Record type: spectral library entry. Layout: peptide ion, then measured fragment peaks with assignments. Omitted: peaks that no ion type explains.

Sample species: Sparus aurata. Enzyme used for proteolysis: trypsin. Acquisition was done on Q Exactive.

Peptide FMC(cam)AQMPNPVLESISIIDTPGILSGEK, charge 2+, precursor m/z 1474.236
212.102 18 internal PN
279.116 12 b2
360.132 50 internal C(cam)AQ
408.223 15 internal PNPV
420.208 30 y4
439.145 26 b3
439.255 10 internal PVLE
491.173 13 internal MC(cam)AQ
510.182 14 b4
533.291 24 y5
638.241 30 b5
650.349 20 internal PNPVLE
769.279 30 b6
800.447 100 y8
883.477 9 y9-H2O
901.495 65 y9
1016.524 30 y10
1129.604 49 y11
1210.633 10 y23-H2O(2+)
1242.693 10 y12
1329.721 55 y13
1529.841 33 y15
1658.867 15 y16
1771.968 24 y17
1968.081 40 y19
2082.121 11 y20
2179.172 56 y21
Estimated confidence: 0.99

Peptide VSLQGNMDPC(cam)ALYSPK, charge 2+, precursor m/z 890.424
129.100 7 y1-H2O
147.110 8 y1
187.104 13 b2
244.162 28 y2
258.087 6 internal PC(cam)
282.179 22 b3-H2O
329.126 11 internal PC(cam)A
329.180 8 internal SLQ
331.195 31 y3
428.248 5 b4
442.209 9 internal PC(cam)AL
494.258 17 y4
582.284 6 b6-NH3
605.271 6 internal PC(cam)ALY
607.341 12 y5
678.378 8 y6
692.303 8 internal PC(cam)ALYS
731.822 9 y13-H2O(2+)
935.460 100 y8
1050.486 32 y9
1181.526 16 y10
1295.568 11 y11
1352.590 46 y12
1463.620 8 y13-NH3
1480.646 5 y13
Estimated confidence: 0.99

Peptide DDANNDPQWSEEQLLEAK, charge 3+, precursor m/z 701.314
147.112 23 y1
159.091 100 W immonium
186.086 9 internal AN
201.122 16 y2-NH3
203.065 15 a2
213.086 9 internal DP
217.081 13 internal SE
218.149 37 y2
226.117 39 internal PQ
229.092 8 internal NN
231.060 38 b2
240.097 8 internal EQ-H2O
243.133 9 internal LE
258.107 8 internal EQ
302.097 12 b3
329.180 25 y3-H2O
344.118 9 internal NND
347.191 24 y3
398.129 7 b4-H2O
415.155 12 internal DANN
460.274 29 y4
530.182 10 b5
573.358 21 y5
628.181 19 b6-NH3
645.208 26 b6
830.458 28 y7
853.292 8 b8-NH3
870.318 17 b8
959.499 24 y8
1046.531 48 y9
1232.610 23 y10
Estimated confidence: 0.99